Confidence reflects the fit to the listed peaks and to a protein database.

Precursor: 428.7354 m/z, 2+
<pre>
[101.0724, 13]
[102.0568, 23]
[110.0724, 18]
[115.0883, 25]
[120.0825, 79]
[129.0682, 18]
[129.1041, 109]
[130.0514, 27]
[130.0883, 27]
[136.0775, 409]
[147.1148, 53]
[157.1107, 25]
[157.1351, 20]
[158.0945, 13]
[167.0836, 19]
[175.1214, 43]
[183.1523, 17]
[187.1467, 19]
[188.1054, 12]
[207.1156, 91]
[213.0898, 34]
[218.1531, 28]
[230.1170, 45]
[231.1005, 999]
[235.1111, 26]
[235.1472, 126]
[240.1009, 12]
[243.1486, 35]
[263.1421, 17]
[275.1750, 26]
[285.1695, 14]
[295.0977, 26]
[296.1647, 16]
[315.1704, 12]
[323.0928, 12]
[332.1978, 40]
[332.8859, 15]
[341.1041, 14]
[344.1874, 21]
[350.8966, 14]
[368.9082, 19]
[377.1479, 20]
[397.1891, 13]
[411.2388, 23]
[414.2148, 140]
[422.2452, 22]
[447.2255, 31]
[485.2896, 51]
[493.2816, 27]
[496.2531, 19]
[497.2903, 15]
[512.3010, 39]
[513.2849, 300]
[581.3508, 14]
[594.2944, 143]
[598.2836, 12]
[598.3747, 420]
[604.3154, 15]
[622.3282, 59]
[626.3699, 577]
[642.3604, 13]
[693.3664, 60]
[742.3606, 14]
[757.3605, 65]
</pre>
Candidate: RQEVLPD
Posterior probability: 0.75
Other contenders: nothing close
Measured neutral mass: 855.456 Da
What each peak is: 231.1005: y2, 344.1874: y3, 285.1695: b2, 414.2148: b3, 513.2849: b4, 626.3699: b5, 213.0898: y2-H2O, 397.1891: b3-NH3, 496.2531: b4-NH3, 485.2896: a4, 598.3747: a5, 101.0724: Q immonium, 102.0568: E immonium

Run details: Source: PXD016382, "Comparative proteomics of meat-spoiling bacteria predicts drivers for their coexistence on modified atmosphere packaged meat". enzyme=trypsin. Fragment spectra were generated by HCD and measured on Q Exactive HF-X.